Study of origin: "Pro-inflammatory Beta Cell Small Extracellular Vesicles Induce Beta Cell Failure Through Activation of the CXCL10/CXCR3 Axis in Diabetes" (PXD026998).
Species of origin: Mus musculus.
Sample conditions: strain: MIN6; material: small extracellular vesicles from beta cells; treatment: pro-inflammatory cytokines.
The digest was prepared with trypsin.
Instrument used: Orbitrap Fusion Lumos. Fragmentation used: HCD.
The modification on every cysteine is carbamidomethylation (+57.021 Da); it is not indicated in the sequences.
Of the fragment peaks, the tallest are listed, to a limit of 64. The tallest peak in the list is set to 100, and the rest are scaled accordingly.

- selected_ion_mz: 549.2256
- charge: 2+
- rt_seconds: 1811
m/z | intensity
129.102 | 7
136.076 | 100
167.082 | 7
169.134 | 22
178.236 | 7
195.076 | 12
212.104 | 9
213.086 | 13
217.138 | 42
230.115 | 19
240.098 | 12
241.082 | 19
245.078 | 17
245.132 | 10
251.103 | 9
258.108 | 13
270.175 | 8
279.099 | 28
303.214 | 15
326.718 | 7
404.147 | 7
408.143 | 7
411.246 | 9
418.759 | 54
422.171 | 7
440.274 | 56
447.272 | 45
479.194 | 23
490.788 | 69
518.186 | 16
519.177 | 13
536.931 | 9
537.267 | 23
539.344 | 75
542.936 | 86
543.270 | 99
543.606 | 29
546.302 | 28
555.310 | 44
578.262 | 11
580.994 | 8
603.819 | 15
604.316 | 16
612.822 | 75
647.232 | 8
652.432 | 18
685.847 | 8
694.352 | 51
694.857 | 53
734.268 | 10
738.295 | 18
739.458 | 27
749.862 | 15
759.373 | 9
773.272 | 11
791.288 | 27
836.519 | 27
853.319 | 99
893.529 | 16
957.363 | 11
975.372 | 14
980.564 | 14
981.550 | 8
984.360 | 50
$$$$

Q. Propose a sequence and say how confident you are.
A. IMDCVGCDK
Estimated confidence: secure, 99%

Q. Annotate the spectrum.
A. 129.102 [y(1)-H2O+], 217.138 [a(2)+], 240.098 [y(4)++], 245.132 [b(2)+], 422.171 [y(3)+], 479.194 [y(4)+], 578.262 [y(5)+], 738.295 [y(6)+], 853.319 [y(7)+], 984.360 [y(8)+]
Probably co-isolated: QEYDESGPSIVHRK [z=3] - 258.108 [b(2)+], 303.214 [y(2)+], 440.274 [y(3)+], 539.344 [y(4)+], 739.458 [y(6)+], 893.529 [y(8)+], 980.564 [y(9)+]